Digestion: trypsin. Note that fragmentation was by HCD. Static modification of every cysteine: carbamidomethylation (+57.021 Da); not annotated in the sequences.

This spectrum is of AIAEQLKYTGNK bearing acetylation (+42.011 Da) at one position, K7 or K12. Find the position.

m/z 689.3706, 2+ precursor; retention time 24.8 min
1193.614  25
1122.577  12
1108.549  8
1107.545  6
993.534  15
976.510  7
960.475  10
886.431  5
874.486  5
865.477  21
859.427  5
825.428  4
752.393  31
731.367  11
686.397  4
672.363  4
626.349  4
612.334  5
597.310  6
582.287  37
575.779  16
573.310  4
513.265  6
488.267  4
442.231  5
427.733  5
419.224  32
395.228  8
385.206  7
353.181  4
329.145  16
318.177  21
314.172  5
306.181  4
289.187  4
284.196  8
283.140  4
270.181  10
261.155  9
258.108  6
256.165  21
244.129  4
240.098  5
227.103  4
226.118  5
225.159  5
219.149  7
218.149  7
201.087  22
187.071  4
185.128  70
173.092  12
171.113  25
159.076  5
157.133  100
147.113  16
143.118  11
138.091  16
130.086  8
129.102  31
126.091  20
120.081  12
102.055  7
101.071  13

K7 fits y3 at 318.177, y4 at 419.224 and y5 at 582.287; the alternative, K12, fails to. It sits on K7: AIAEQLK[Acetyl]YTGNK.

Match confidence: good
Fragment matches: Imm-Q 101.071; Imm-E 102.055; Imm-K(ac)-NH3 126.091; y1-H2O 129.102; y1-NH3 130.086; Imm-K(ac) 143.118; y1 147.113; a2 157.133; int(TG) 159.076; int(AE-CO) 173.092; b2 185.128; int(AE) 201.087; int(EQ-H2O) 240.098; y2-NH3 244.129; b3 256.165; int(EQ) 258.108; y2 261.155; int(LK[Acetyl]) 284.196; int(IAE) 314.172; y3 318.177; int(AEQ) 329.145; b4 385.206; y4 419.224; int(IAEQ) 442.231; y8-H2O++ 488.267; b5 513.265; y5 582.287; y10++ 597.310; b6 626.349; y6 752.393; y7 865.477; y8-NH3 976.510; y8 993.534; y9 1122.577; y10 1193.614